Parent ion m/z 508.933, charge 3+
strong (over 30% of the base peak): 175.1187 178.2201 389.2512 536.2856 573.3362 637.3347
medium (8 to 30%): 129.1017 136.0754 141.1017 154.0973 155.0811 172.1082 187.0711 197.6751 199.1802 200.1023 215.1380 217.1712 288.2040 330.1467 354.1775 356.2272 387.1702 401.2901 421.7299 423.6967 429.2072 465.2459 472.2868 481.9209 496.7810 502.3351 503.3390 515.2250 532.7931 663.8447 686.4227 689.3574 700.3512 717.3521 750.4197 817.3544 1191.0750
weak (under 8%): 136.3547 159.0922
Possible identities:
- QAFGEK(+114.04)ITM(+15.99)TIR	99%
Calculated monoisotopic mass: 1523.7766 Da
Bonds covered: 8 of 11
Protein: Syntenin-1 (SDCBP, O00560)
Position in protein: 180-191
Taxon: Homo sapiens
Neutral mass: 1523.777 Da
Residues whose order the peaks leave open: Q1-A2, F3-E5
Explained peaks: 175.12 y1, 288.20 y2, 389.25 y3, 536.29 y4, 637.33 y5, 750.42 y6, 496.78 y7(2+), 200.10 b2, 472.29 y4-CH4SO, 573.34 y5-CH4SO, 686.42 y6-CH4SO, 330.15 b3-NH3, 387.17 b4-NH3, 515.23 b5-H2O, 172.11 a2, 429.21 internal-GEK(+114.04)

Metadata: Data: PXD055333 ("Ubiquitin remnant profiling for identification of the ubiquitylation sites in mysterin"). The biological source of the sample is Homo sapiens. The study maps ubiquitylation sites in the ubiquitin ligase mysterin by ubiquitin remnant (K-ε-GG) profiling. HEK293T cells transiently expressed FLAG-tagged wild-type mysterin or its RING finger, RZ finger, ATPase, or combined mutants, or an empty mock control, each in duplicate. Sample details: strain: HEK293T; material: cells; genotype: mysterin RING finger mutant (H4014N) overexpression; extract: K-ε-GG ubiquitin remnant peptide enrichment. Digestion: trypsin. Peptides were fragmented with HCD and the spectra were recorded on Orbitrap Fusion Lumos.